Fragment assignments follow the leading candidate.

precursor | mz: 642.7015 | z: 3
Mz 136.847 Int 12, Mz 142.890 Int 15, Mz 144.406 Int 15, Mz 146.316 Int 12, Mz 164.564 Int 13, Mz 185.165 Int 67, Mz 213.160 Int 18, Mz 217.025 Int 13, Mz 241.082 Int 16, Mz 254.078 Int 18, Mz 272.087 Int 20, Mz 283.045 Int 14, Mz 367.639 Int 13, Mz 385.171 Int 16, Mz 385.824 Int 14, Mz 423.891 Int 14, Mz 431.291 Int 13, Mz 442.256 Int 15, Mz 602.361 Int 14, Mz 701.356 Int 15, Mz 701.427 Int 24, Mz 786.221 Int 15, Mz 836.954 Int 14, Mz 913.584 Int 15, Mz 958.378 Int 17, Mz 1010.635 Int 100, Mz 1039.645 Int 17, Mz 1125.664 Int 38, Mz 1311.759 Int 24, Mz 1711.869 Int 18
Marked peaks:
y5	602.361
y6	701.427
y8	913.584
y9	1010.635
y10	1125.664
y12	1311.759
b2	213.160
a2	185.165
Top candidate: VIDSSLSVDPLVVELGKR
Match confidence: 0.90
PTMs: none | Elemental formula: C85H148N22O28 | Precursor error: -0.3 ppm | Matched intensity: 48% | Backbone bonds with an ion: 7 of 17 | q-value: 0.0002 | Protein: peptidylprolyl isomerase (fkbp11, A0A671X563) | Position in protein: 71-88 | Precursor neutral mass: 1925.083 Da | Order not fixed by the main ion series: V1-I2, D3-L6, S7-V8, L11-V12, E14-R18

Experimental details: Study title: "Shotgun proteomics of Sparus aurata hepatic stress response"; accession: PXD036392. Species sampled: Sparus aurata. Recorded for this sample: material: liver; trial: net handling; time: 45 days. Protease for the digest: trypsin. Instrument: Q Exactive.